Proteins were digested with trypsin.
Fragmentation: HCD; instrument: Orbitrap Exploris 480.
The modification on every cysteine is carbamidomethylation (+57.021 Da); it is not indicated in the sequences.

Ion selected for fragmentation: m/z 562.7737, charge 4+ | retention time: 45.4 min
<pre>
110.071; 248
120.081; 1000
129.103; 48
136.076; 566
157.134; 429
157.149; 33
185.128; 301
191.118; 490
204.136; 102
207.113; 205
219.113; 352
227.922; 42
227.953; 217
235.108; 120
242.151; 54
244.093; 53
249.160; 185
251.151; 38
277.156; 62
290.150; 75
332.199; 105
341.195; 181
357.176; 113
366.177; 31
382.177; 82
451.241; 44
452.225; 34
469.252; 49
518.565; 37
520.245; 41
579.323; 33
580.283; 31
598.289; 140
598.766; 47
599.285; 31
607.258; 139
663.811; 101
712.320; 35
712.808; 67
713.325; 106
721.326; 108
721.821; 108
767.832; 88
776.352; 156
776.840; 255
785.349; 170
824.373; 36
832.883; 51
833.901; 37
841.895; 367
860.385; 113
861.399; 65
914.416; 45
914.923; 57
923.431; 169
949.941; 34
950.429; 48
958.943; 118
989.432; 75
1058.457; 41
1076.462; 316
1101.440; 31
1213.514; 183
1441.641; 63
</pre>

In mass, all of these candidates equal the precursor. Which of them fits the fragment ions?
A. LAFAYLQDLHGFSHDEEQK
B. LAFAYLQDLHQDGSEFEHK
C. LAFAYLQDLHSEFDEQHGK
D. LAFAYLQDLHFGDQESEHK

C. Ion matches (b and y): 13 for A, 15 for B, 20 for C and 14 for D.

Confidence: confident
Assigned peaks:
110.071: H immonium
120.081: F immonium
129.103: y1-H2O
136.076: Y immonium
157.134: a2
185.128: b2
191.118: internal AF-CO
204.136: y2
207.113: internal AY-CO
219.113: internal AF
235.108: internal AY
242.151: internal LQ
244.093: internal QD
249.160: internal YL-CO
251.151: internal LH
277.156: internal YL
290.150: internal AFA
332.199: b3
341.195: y3
357.176: internal LQD
366.177: internal DLH
382.177: internal FAY
451.241: y4-H2O
452.225: y4-NH3
469.252: y4
580.283: y5-H2O
598.289: y5
607.258: y10 2+
663.811: y11 2+
712.320: y18 3+
712.808: y12-NH3 2+
713.325: y6
721.326: y12 2+
721.821: y12 2+ 13C
776.352: y13-H2O 2+
776.840: y13-NH3 2+
785.349: y13 2+
832.883: y14-H2O 2+
841.895: y14 2+
860.385: y7
914.416: y15-H2O 2+
914.923: y15-NH3 2+
923.431: y15 2+
949.941: y16-H2O 2+
950.429: y16-NH3 2+
958.943: y16 2+
989.432: y8
1058.457: y9-H2O
1076.462: y9
1213.514: y10
1441.641: y12